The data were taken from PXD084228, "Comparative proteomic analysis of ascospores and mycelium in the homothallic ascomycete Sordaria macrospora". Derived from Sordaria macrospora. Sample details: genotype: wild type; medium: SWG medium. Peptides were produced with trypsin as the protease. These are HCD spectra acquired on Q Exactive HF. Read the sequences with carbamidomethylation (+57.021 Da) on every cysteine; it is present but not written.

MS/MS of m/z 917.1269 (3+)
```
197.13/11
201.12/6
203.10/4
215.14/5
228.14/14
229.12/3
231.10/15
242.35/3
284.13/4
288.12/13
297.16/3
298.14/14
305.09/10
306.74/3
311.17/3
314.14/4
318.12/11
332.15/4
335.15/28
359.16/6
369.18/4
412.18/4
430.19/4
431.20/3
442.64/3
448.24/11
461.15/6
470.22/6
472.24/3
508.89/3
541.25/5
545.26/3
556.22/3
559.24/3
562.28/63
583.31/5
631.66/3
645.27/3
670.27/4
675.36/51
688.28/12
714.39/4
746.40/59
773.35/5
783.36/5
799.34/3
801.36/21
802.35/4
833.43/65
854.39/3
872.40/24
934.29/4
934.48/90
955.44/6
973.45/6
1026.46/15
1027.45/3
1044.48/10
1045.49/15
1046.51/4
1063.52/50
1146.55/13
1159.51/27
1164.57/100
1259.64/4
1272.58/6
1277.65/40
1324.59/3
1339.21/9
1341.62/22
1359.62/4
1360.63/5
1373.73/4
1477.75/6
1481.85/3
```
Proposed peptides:
1. AGVSDEELATADLSLLTETSAINLCR: 0.99
Modifications: only the fixed ones | Calculated monoisotopic mass: 2748.3488 Da | Mass error: +3.7 ppm | Explained intensity: 86% | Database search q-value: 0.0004 | From protein: arginine--tRNA ligase (SMACR_08028, A0A8S8ZRE2) | Measured neutral mass: 2748.359 Da
Fragment matches:
335.15	y2
448.24	y3
562.28	y4
675.36	y5
746.40	y6
833.43	y7
934.48	y8
1063.52	y9
1164.57	y10
1277.65	y11
228.14	b3
430.19	b5
688.28	b7
801.36	b8
872.40	b9
973.45	b10
1044.48	b11
1159.51	b12
1272.58	b13
1359.62	b14
318.12	y2-17
431.20	y3-17
545.26	y4-17
1046.51	y9-17
1146.55	y10-18
1259.64	y11-18
1373.73	y12-17
297.16	b4-18
412.18	b5-18
670.27	b7-18
783.36	b8-18
854.39	b9-18
955.44	b10-18
1026.46	b11-18
1341.62	b14-18
197.13	LT-18 internal
201.12	LS internal
203.10	TE-28 internal
215.14	LT internal
229.12	DL internal
231.10	TE internal
288.12	TAD internal
314.14	TET-18 internal
332.15	TET internal
359.16	GVSD internal
461.15	SDEE internal
1360.63	b14 iso1